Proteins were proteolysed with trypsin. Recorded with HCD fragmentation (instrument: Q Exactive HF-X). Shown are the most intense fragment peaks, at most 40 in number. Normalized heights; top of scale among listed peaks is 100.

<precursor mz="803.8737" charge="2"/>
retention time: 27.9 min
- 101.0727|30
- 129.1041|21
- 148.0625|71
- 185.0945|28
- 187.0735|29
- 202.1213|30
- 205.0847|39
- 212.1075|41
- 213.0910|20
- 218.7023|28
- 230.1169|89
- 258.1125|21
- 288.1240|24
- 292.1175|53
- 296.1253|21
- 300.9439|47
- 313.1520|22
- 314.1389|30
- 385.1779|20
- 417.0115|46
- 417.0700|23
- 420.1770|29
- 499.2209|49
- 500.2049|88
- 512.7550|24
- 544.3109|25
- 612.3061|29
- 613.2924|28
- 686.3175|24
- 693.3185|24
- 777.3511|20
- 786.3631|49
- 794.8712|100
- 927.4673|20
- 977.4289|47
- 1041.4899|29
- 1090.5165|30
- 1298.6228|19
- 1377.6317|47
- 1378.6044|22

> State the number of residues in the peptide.
15 residues long.

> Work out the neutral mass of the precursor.
1605.733 Da, found by subtracting 1.00728 from the m/z and multiplying the difference by 2.

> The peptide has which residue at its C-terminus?
Glutamate, E.

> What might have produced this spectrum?
QTTADIKDANEQSGE [99%]

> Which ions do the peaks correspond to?
101.0727,a1
148.0625,y1
187.0735,y2-H2O
202.1213,a2
205.0847,y2
212.1075,b2-H2O
213.0910,b2-NH3
230.1169,b2
258.1125,EQ internal
288.1240,TAD internal
292.1175,y3
313.1520,b3-H2O
314.1389,b3-NH3
385.1779,b4-NH3
420.1770,y4
499.2209,b5-H2O
500.2049,b5-NH3
612.3061,b6-H2O
613.2924,b6-NH3
693.3185,b13-NH3^2
794.8712,prec-H2O^2
977.4289,y9
1041.4899,b10-NH3
1090.5165,y10
1377.6317,y13

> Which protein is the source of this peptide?
ABC transporter substrate-binding protein (KII88_04895, A0AB35FZ04, Leuconostoc gelidum), residues 428 to 442 (shared; other genes: 2).

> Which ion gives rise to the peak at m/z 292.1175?
The signal at m/z 292.1175 corresponds to y3, namely the last 3 residues (SGE), charge 1+.